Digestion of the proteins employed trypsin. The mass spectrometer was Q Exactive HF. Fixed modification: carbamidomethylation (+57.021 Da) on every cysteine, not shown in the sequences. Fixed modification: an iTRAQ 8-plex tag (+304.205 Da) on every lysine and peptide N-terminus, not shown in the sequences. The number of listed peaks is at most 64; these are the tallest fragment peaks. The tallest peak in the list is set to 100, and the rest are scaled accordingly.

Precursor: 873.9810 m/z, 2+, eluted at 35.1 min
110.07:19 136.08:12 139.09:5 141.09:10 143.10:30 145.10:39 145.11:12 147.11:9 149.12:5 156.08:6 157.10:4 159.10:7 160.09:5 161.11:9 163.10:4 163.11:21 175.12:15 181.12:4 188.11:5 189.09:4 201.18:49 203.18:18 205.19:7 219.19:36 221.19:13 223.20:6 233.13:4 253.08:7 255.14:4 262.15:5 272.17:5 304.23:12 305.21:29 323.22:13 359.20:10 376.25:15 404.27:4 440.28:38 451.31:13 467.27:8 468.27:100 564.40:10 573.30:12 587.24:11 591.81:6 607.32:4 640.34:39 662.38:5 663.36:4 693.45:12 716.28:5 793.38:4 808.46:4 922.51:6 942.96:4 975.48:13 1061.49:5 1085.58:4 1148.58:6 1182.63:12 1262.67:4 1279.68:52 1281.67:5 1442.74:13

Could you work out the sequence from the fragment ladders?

The uncharged mass of the precursor at m/z 873.9810 (2+) is 1745.947 Da.

y ladder from the C-terminus, baseline water + proton = 19.018:
y2 564.40: +545.38 = possibly K(+304.21) + L/I (order not shown)
y3 693.45: +129.05 = E
y4 808.46: +115.01 = D
y5 922.51: +114.05 = N
y6 1085.58: +163.07 = Y
y7 1182.63: +97.05 = P
y8 1279.68: +97.05 = P
Between the last y ion and the whole peptide (MH+): 467.27 = Y with the terminal +304.21

b series | from N-terminus | start H+ (1.007):
b1 468.27: +467.26 = Y with the terminal +304.21
b3 662.38: +194.11 = a mass that would fit P + P

Partial sequence: YPPYNDE(545.38 Da).

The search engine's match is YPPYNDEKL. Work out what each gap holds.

Gap 545.38 -> K[iTRAQ8plex]L (545.384)
Calculated mass 1745.945 Da; observed 1745.947 Da.

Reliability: secure
Assigned peaks: 136.08 [Y immonium], 440.28 [a1], 468.27 [b1], 564.40 [y2], 587.24 [internal PPYND], 591.81 [y7++], 640.34 [y8++], 662.38 [b3], 693.45 [y3], 716.28 [internal PPYNDE], 808.46 [y4], 922.51 [y5], 1085.58 [y6], 1182.63 [y7], 1262.67 [y8-NH3], 1279.68 [y8]